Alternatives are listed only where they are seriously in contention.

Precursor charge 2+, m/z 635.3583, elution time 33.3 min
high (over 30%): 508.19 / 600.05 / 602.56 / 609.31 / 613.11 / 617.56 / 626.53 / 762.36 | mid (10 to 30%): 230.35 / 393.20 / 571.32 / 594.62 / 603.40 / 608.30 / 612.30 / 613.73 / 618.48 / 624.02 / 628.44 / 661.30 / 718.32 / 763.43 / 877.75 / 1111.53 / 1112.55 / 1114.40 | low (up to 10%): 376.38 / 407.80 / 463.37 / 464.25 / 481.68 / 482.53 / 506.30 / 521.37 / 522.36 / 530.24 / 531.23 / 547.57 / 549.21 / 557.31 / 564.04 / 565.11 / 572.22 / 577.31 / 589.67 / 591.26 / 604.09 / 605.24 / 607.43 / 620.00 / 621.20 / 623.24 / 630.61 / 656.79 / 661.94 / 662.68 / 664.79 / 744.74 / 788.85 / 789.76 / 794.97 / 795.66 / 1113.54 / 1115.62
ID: [TMT6plex]-YDTPTSK[TMT6plex] - confident
Precursor mass error: +0.2 ppm
Bonds covered: 4 of 6
Measured neutral mass: 1268.702 Da
Order taken from the database: P4-T5, S6-K7
Peak identities:
y2 463.37
y4 661.30
y5 762.36
b1 393.20
b2 508.19
b3 609.31
b3-H2O 591.26
prec-H2O 2+ 626.53
y5 iso1 763.43

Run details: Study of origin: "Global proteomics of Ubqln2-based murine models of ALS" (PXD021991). Organisms in this study: Homo sapiens and Mus musculus. Sample conditions: material: hippocampus; tmt channels: Ubqln2 knockout and wild type littermates mixed; method: TMT10-plex SPS-MS3, Orbitrap Fusion; fraction: 3. Enzymatic digestion was performed using trypsin. Fragmentation = CID. Fragment tolerance: 0.5 m/z.